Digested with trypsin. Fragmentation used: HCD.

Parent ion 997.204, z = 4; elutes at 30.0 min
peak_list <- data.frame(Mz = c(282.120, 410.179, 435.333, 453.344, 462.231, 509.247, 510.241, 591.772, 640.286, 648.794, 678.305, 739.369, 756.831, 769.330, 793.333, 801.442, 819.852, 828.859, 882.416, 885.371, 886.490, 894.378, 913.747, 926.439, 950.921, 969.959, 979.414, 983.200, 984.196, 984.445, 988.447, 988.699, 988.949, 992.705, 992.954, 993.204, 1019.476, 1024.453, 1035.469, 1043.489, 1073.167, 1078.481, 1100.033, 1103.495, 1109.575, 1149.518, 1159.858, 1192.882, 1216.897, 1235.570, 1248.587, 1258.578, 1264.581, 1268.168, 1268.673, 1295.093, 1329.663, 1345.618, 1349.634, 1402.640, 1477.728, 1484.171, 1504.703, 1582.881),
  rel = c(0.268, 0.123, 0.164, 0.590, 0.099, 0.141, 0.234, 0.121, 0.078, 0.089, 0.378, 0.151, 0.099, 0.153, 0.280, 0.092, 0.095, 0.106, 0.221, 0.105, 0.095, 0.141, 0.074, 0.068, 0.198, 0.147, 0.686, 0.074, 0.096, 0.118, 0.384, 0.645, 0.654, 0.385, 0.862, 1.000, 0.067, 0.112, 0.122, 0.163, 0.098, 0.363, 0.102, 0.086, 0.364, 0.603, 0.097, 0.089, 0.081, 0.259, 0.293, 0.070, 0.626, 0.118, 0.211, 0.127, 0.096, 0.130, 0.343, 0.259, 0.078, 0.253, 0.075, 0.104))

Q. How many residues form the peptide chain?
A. Residue count: 37.

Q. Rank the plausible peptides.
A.
* GHSGAVMELHYNTDGSMLFSASTDKTVAVWDSETGER	very strong, 99%

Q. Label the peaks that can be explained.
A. 282.120 b3+, 410.179 b5+, 462.231 y4+, 509.247 b6+, 510.241 b10++, 591.772 b11++, 640.286 b7+, 648.794 b12++, 678.305 y6+, 739.369 y13++, 756.831 b14++, 769.330 b8+, 793.333 y7+, 819.852 b16-H2O++, 828.859 b16++, 882.416 b9+, 885.371 b17-H2O++, 894.378 b17++, 926.439 y17++, 950.921 b18++, 969.959 y18++, 979.414 y8+, 992.705 parent-H2O++++, 992.954 parent-NH3++++, 993.204 parent-NH3++++ iso1, 1019.476 b10+, 1024.453 b19++, 1035.469 y28+++, 1043.489 y19++, 1073.167 y29+++, 1078.481 y9+, 1100.033 y20++, 1103.495 b21++, 1149.518 y10+, 1159.858 y31+++, 1192.882 y32+++, 1235.570 y34+++, 1248.587 y11+, 1264.581 y35+++, 1295.093 y24++, 1345.618 y25++, 1349.634 y12+, 1402.640 y26++, 1477.728 y13+, 1484.171 y27++

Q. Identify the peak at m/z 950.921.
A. The peak at m/z 950.921 is assigned to b18++, which represents the first 18 residues (GHSGAVMELHYNTDGSML), charge 2+.

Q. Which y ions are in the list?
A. y4, y6, y7, y8, y9, y10, y11, y12, y13, y17, y18, y19, y20, y24, y25, y26, y27, y28, y29, y31, y32, y34 and y35.